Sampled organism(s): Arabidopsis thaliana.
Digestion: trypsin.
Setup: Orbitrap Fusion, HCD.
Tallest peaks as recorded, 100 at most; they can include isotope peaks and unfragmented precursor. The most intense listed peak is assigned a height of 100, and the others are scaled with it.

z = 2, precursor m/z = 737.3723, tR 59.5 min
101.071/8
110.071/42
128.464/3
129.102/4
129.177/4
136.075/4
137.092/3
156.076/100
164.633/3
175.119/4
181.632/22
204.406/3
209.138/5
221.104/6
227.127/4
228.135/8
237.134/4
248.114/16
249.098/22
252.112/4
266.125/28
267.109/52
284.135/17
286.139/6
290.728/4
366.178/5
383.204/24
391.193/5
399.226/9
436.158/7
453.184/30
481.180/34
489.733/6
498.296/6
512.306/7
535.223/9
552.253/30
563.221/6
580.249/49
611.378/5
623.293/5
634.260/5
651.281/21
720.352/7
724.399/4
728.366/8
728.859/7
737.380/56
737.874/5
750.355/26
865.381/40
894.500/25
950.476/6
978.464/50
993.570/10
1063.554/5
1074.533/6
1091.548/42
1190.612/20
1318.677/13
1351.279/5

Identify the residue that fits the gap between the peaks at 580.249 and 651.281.
Here the gap is 71.032, a match for alanine (A) with its residue mass of 71.037.

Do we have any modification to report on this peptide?
No modification to report.

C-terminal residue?
Histidine, symbol H.

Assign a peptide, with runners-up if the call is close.
GGDNHVAVDLIVQH - 99%

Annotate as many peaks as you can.
y1 156.076, y2 284.135, y3 383.204, y6 724.399, y8 894.500, y9 993.570, b5 481.180, b6 580.249, b7 651.281, b8 750.355, b9 865.381, b10 978.464, b10++ 489.733, b11 1091.548, b12 1190.612, b13 1318.677, y2-H2O 266.125, y2-NH3 267.109, y3-NH3 366.178, b6-NH3 563.221, b7-NH3 634.260, b11-NH3 1074.533, a5 453.184, a6 552.253, a7 623.293, a11 1063.554, precursor-H2O++ 728.366, precursor++ 737.380, int. HV-CO 209.138, int. VQ 228.135, int. HV 237.134, int. AVD 286.139, int. AVDL 399.226, imm. Q 101.071, imm. H 110.071

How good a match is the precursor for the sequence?
Against the calculated m/z of 737.3759, the error is -4.8 ppm.

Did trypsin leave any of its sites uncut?
Missed sites: 0.

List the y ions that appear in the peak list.
y1, y2, y3, y6, y8 and y9.